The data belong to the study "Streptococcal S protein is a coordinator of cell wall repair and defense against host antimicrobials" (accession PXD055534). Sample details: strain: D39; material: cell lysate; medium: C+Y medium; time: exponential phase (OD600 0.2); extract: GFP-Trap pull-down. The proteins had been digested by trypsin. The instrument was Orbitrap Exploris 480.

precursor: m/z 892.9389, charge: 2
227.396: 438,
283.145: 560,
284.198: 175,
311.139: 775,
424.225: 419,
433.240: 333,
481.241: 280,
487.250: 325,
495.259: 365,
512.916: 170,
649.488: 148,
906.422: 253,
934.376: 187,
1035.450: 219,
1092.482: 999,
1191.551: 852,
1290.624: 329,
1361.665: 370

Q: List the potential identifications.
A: FYIAVVGETNEESQAK
Reliability: 0.99

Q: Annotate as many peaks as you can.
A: 283.145: a2, 284.198: internal IAV, 311.139: b2, 424.225: b3, 433.240: y4, 495.259: b4, 906.422: y8, 1035.450: y9, 1092.482: y10, 1191.551: y11, 1290.624: y12, 1361.665: y13

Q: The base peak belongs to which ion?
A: The peak at m/z 1092.482 comes from y10, that is, the last 10 residues (GETNEESQAK), charge 1+.

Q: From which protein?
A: Phosphoglucomutase (pgm, A0A0H2ZN08), residues 544 to 559.